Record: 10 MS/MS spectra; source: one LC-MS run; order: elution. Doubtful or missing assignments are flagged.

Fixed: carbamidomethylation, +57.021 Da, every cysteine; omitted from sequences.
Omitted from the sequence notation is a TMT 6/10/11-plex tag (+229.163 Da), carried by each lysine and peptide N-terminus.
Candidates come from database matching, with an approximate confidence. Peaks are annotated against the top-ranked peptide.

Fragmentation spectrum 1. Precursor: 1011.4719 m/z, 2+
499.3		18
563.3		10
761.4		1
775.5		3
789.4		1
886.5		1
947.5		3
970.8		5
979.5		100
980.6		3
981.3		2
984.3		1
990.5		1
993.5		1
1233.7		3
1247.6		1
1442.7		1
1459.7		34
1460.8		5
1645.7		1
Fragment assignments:
775.5 → y8
1233.7 → y12
1459.7 → y14 +PE
1645.7 → y16 +AD
563.3 → b3 +M(ox)AD
789.4 → b5 +PE
990.5 → b7 +SN
1247.6 → b9 +QE
886.5 → y9-H2O
1442.7 → y14-NH3
761.4 → a5
1460.8 → y14 isotope
Candidates: {"M(ox)ADPESNQEAVNSSAAR": 0.90}
Modifications: oxidation on M1

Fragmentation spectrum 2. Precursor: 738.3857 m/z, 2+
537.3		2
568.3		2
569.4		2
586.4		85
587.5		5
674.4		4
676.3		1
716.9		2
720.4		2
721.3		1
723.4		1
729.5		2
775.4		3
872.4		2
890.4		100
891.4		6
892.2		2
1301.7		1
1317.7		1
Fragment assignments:
586.4 → y5
676.3 → b6
775.4 → b7 +V
890.4 → b8 +D
1301.7 → b12
568.3 → y5-H2O
569.4 → y5-NH3
872.4 → b8-H2O
891.4 → b8 isotope
Candidates: {"GSSSGAVDPSVQR": 0.90}
Modifications: only the fixed ones

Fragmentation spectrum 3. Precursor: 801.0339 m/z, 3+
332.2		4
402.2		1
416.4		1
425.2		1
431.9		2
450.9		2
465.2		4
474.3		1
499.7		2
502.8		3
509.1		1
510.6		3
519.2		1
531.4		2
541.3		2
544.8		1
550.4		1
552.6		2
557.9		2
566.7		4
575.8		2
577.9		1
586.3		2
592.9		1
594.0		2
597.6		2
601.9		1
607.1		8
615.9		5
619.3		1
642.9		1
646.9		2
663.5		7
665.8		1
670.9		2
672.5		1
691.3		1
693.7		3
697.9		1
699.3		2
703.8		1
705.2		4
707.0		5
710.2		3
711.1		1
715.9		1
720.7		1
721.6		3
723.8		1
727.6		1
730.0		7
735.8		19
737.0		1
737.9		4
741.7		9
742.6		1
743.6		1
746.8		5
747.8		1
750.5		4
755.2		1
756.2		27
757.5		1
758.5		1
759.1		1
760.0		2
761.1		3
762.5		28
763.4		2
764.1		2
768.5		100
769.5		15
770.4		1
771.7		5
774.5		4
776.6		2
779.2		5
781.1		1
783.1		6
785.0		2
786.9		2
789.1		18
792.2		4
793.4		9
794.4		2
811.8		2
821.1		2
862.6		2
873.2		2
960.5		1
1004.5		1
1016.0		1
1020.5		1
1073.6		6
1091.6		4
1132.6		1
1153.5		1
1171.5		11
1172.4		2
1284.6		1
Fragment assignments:
793.4 → y7
1171.5 → y10 +PNS(ph)
586.3 → y10++
465.2 → b6++
721.6 → b11++
1073.6 → y10-H3PO4
594.0 → y11-H3PO4++
663.5 → b4-H3PO4
332.2 → b4-H3PO4++
510.6 → b8-H3PO4++
566.7 → b9-H3PO4++
607.1 → b9-H2O++
756.2 → b12-H3PO4++
768.5 → prec-H3PO4+++
794.4 → y7 isotope
1172.4 → y10 isotope
Candidates: {"RAHS(ph)PASTLPNS(ph)PGSTFER": 0.85, "RAHS(ph)PASTLPNSPGS(ph)TFER": 0.10}
Modifications: phosphorylation on S4 and phosphorylation on S12

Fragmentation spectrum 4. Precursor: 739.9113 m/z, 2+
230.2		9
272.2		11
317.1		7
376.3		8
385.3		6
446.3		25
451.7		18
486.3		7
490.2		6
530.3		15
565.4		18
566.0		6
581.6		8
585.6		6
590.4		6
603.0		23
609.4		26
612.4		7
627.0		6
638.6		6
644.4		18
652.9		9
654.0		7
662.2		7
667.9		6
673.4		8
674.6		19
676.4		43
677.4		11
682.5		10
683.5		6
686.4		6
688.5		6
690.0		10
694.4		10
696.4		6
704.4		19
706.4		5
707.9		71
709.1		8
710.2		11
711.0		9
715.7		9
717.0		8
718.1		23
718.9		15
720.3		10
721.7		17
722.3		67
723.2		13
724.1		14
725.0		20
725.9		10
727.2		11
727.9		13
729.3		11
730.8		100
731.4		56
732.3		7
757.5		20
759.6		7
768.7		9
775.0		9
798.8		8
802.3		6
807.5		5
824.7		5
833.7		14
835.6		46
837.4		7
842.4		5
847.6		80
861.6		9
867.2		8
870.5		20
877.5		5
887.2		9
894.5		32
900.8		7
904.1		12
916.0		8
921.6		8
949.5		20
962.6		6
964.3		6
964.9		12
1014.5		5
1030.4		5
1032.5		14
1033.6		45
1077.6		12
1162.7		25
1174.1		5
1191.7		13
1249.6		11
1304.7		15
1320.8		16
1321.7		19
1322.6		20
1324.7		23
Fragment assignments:
530.3 → y4
644.4 → y5 +N
757.5 → y6 +L
870.5 → y7 +L
1033.6 → y8 +Y
1162.7 → y9 +E
317.1 → b1 +S
446.3 → b2 +E
609.4 → b3 +Y
722.3 → b4 +L
835.6 → b5 +L
949.5 → b6 +N
1077.6 → b7 +Q
1191.7 → b8 +N
1304.7 → b9 +L
385.3 → y3-NH3
704.4 → b4-H2O
694.4 → a4
807.5 → a5
730.8 → prec-H2O++
723.2 → b4 isotope
Candidates: {"SEYLLNQNLR": 0.99}
Modifications: only the fixed ones

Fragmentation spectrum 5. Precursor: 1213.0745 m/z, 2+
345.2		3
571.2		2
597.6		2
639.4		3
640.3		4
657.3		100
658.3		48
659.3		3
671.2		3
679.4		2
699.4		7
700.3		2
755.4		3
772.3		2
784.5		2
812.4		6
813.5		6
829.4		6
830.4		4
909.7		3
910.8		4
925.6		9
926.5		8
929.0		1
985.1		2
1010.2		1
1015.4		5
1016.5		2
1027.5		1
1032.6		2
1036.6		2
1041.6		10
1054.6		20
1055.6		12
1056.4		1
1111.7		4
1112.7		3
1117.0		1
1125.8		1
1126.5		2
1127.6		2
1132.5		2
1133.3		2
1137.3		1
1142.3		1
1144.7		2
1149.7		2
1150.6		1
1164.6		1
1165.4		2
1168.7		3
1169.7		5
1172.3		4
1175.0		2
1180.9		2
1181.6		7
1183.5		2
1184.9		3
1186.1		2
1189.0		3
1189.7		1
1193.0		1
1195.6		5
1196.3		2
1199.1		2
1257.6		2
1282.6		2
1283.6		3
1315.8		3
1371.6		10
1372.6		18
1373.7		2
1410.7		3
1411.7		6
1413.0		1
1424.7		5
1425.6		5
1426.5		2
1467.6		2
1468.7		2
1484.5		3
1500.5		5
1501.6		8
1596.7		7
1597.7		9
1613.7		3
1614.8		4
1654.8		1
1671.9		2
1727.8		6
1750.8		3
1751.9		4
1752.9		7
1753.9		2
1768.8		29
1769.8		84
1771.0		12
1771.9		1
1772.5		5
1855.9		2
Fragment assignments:
657.3 → y6
829.4 → y8 +GD
1015.4 → y10 +GE
1371.6 → y14
1500.5 → y15 +E
1613.7 → y16 +L
345.2 → b1 +D
699.4 → b4 +PQE
812.4 → b5 +L
925.6 → b6 +L
1054.6 → b7 +E
1111.7 → b8 +G
1168.7 → b9 +G
1282.6 → b10 +N
1410.7 → b11 +Q
1768.8 → b15
639.4 → y6-H2O
640.3 → y6-NH3
755.4 → y7-NH3
1126.5 → y11-NH3
1750.8 → b15-H2O
1751.9 → b15-NH3
658.3 → y6 isotope
700.3 → b4 isotope
830.4 → y8 isotope
1016.5 → y10 isotope
1055.6 → b7 isotope
1112.7 → b8 isotope
1614.8 → y16 isotope
Candidates: {"DPQELLEGGNQGEGDPQAEGR": 0.99}
Modifications: only the fixed ones

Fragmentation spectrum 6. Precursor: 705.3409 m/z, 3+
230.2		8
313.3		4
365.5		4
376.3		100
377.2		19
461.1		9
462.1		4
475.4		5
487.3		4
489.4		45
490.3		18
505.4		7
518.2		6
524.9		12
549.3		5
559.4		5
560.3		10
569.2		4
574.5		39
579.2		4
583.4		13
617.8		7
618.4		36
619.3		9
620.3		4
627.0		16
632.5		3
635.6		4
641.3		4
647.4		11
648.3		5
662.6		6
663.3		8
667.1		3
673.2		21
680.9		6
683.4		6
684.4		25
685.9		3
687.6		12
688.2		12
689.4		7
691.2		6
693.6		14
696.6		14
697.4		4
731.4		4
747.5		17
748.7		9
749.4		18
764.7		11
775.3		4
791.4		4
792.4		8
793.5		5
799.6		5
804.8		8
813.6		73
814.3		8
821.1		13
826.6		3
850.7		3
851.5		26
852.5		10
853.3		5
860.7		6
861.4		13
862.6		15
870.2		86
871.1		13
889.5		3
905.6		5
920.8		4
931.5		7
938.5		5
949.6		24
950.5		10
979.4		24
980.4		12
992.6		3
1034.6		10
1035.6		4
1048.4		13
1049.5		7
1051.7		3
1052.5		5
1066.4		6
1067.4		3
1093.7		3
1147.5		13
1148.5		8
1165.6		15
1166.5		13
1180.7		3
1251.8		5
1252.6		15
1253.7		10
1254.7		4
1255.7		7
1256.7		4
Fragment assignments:
376.3 → y1 +K
489.4 → y2 +L
618.4 → y3 +E
747.5 → y4 +E
862.6 → y5 +D
949.6 → y6 +S
632.5 → y10++
560.3 → b2 +Y(ph)S
688.2 → b4 +GA
851.5 → b5 +Y
979.4 → b7 +GA
1066.4 → b8 +S
1165.6 → b9 +V
583.4 → b9++
1252.6 → b10 +S
627.0 → b10++
684.4 → b11++ +D
813.6 → b13++ +EE
870.2 → b14++ +L
1147.5 → b9-H2O
574.5 → b9-H2O++
524.9 → y7++ or b8-H2O++
377.2 → y1 isotope
619.3 → y3 isotope
689.4 → b4 isotope
748.7 → y4 isotope
852.5 → b5 isotope
950.5 → y6 isotope
980.4 → b7 isotope
1067.4 → b8 isotope
1148.5 → b9-H2O isotope
1166.5 → b9 isotope
1253.7 → b10 isotope
Candidates: {"Y(ph)SGAYGASVSDEELK": 0.75, "YSGAY(ph)GASVSDEELK": 0.15, "YS(ph)GAYGASVSDEELK": 0.10}

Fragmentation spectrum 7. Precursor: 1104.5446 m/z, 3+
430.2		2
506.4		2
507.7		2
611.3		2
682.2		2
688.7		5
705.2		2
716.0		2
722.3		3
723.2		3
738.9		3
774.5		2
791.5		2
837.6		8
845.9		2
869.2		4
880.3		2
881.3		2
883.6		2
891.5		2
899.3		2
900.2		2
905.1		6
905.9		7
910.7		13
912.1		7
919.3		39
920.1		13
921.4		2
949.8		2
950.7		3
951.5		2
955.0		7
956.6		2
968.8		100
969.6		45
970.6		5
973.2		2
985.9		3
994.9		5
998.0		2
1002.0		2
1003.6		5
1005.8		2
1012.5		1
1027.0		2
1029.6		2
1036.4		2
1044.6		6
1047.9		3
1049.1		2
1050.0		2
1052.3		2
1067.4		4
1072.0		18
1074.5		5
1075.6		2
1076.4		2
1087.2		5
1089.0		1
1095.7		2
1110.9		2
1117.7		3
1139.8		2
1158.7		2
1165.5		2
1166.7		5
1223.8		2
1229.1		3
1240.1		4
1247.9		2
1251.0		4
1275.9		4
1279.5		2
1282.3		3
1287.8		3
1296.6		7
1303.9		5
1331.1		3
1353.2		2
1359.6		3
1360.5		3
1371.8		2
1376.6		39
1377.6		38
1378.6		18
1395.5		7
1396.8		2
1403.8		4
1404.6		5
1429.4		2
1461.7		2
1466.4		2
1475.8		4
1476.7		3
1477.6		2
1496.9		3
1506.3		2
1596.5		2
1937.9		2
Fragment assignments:
722.3 → y6
1165.5 → y10
1376.6 → y12 +PN
1475.8 → y13 +V
1003.6 → b7
837.6 → b13++
919.3 → b14++ +Y
968.8 → b15++ +V
1403.8 → b23++
1359.6 → y12-NH3
1360.5 → y12-NH3 isotope
1377.6 → y12 isotope
1476.7 → y13 isotope
Candidates: {"HPVIDVLLGEQDQYVPNNTDLSEDSER": 0.99}
Modifications: only the fixed ones

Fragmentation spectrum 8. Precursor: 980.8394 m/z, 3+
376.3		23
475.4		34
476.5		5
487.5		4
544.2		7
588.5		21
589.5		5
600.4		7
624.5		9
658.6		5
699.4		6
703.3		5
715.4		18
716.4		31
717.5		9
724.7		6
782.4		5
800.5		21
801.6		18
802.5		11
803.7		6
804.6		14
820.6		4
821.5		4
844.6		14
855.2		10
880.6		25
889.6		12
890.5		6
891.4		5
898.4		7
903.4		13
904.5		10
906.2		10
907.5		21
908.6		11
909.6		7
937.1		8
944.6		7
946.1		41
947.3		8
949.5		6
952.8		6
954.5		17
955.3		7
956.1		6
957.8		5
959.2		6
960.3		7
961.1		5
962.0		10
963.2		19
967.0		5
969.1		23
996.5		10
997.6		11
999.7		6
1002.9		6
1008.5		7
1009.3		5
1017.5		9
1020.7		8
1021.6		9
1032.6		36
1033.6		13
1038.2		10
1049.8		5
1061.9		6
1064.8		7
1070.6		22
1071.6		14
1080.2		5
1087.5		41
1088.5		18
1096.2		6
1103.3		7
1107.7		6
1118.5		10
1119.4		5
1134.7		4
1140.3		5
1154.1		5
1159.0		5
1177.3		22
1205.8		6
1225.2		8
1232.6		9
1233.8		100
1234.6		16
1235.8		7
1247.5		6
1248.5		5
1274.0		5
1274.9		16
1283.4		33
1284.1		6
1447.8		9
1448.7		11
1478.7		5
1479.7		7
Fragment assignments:
376.3 → y1 +K
475.4 → y2 +V
588.5 → y3 +I
716.4 → y4 +Q
844.6 → y5 +Q
1032.6 → y7 +ST
703.3 → b4
903.4 → b6 +AE
1087.5 → b8 +AI
624.5 → b9++ +C
1447.8 → b11 +SL
804.6 → b12++ +C
855.2 → b13++ +T
898.4 → b14++ +S
1233.8 → b20++
1283.4 → b21++ +V
699.4 → y4-NH3
1070.6 → b8-NH3
715.4 → b11-H2O++
889.6 → b14-H2O++
946.1 → b15-H2O++
1177.3 → y19++ or b19++
476.5 → y2 isotope
589.5 → y3 isotope
717.5 → y4 isotope
904.5 → b6 isotope
1033.6 → y7 isotope
1071.6 → b8-NH3 isotope
1088.5 → b8 isotope
Candidates: {"TQEDAEAICSLCTSLSTQQIVK": 0.99}
Modifications: only the fixed ones

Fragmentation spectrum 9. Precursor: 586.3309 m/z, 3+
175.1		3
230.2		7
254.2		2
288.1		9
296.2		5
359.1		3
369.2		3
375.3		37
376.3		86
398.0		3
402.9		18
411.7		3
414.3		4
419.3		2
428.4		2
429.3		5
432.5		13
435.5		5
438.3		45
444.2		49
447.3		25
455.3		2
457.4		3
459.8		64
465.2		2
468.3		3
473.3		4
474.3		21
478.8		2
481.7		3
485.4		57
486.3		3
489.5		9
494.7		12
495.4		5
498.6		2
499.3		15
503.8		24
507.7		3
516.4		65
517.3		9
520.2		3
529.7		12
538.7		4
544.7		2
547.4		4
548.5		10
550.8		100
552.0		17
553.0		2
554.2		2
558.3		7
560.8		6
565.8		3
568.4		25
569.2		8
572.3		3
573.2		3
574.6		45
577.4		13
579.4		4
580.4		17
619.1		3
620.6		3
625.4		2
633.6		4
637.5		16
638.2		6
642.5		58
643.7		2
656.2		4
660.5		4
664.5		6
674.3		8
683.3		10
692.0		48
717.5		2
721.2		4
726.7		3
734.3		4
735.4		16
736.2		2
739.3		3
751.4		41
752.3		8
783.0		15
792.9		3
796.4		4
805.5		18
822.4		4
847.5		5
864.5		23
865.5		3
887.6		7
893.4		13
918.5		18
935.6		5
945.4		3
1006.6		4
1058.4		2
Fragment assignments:
175.1 → y1 +R
288.1 → y2 +L
375.3 → y3 +S
474.3 → y4 +V
637.5 → y5 +Y
751.4 → y6 +N
376.3 → y6++
864.5 → y7 +L
935.6 → y8 +A
468.3 → y8++
547.4 → y10++ +GT
664.5 → b4
822.4 → b6 +GT
893.4 → b7 +A
447.3 → b7++
1006.6 → b8 +L
503.8 → b8++
642.5 → b10++ +NY
692.0 → b11++ +V
735.4 → b12++ +S
918.5 → y8-NH3
499.3 → b3-H2O
805.5 → b6-NH3
438.3 → b7-H2O++
494.7 → b8-H2O++
783.0 → b13-H2O++
580.4 → prec-H2O+++
752.3 → y6 isotope
865.5 → y7 isotope
Candidates: {"STVFGTALNYVSLR": 0.99}
Modifications: only the fixed ones

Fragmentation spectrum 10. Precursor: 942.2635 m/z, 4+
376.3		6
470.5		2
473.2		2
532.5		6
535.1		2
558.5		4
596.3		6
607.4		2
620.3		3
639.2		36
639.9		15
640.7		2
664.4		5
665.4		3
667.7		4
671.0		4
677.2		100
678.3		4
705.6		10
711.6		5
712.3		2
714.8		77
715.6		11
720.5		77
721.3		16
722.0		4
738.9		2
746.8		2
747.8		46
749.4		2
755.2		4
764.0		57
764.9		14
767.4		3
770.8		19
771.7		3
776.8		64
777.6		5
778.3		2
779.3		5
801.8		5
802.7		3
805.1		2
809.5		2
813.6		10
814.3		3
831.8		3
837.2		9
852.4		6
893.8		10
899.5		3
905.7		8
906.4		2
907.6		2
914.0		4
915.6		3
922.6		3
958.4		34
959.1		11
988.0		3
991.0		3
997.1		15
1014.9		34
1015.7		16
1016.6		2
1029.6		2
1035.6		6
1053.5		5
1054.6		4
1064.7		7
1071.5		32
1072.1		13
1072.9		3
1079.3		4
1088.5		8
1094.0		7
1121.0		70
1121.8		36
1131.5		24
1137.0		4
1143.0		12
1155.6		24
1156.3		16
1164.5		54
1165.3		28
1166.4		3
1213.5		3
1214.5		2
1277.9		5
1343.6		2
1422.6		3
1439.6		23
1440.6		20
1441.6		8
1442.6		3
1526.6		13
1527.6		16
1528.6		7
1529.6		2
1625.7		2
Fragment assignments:
376.3 → y1 +K
664.4 → y3 +CQ
779.3 → y4 +D
1053.5 → y6 +NC
1213.5 → y7 +C
1439.6 → y9 +PE
720.5 → y9++
1526.6 → y10 +S
764.0 → y10++
1625.7 → y11 +V
813.6 → y11++
837.2 → b12++
893.8 → b13++ +L
958.4 → b14++ +E
639.2 → b14+++
1014.9 → b15++ +L
677.2 → b15+++
1071.5 → b16++ +L
714.8 → b16+++
1121.0 → b17++ +V
747.8 → b17+++
1164.5 → b18++ +S
776.8 → b18+++
1422.6 → y9-NH3
1054.6 → y6 isotope
1214.5 → y7 isotope
1440.6 → y9 isotope
1527.6 → y10 isotope
Candidates: {"HIIIKPVGLGDALELLVSPECNCDCQK": 0.99}
Modifications: only the fixed ones

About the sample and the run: The analysed material came from Homo sapiens. The sample: fraction: 5. The peptides result from digestion with trypsin. Spectra were recorded on Orbitrap Fusion Lumos using CID fragmentation. Low-resolution MS/MS; allow 0.5 m/z on fragment masses.